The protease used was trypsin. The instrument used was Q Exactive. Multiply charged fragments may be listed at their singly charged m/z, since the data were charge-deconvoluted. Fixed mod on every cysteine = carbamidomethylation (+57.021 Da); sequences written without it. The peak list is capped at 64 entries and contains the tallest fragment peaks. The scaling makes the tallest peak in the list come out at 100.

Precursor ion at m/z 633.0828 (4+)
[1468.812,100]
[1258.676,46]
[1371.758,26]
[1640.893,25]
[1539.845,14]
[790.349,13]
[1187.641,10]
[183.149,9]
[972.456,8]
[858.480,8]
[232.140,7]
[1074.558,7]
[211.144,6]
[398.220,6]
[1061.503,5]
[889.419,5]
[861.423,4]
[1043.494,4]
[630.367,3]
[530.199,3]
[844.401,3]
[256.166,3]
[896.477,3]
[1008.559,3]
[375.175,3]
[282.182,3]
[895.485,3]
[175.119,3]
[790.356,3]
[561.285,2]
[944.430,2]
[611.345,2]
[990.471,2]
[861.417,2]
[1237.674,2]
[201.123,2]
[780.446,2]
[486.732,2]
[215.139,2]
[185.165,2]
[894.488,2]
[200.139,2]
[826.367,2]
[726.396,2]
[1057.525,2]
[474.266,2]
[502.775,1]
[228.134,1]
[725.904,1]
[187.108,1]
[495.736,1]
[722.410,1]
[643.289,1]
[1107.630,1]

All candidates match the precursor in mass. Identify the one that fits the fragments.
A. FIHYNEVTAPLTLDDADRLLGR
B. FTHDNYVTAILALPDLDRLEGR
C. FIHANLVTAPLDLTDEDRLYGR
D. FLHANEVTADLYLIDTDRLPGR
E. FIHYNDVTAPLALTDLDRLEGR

E, FIHYNDVTAPLALTDLDRLEGR. The counts of b and y ions that match are 4 for A, 5 for B, 3 for C, 3 for D and 19 for E.

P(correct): 0.99
Matched peaks:
175.12 y1
183.15 PL-CO internal
201.12 VT internal
211.14 PL internal
215.14 LT internal
232.14 y2
282.18 APL internal
398.22 b3
474.27 y4
486.73 b8-H2O^2
495.74 b8^2
530.20 HYND internal
561.29 b4
630.37 y5
725.90 y13-H2O^2
726.40 y13-NH3^2
790.35 b6
858.48 y7
861.42 a7
889.42 b7
972.46 b8-H2O
990.47 b8
1043.49 b9-H2O
1057.53 y9-NH3
1061.50 b9
1074.56 y9
1187.64 y10
1258.68 y11
1371.76 y12
1468.81 y13
1539.85 y14
1640.89 y15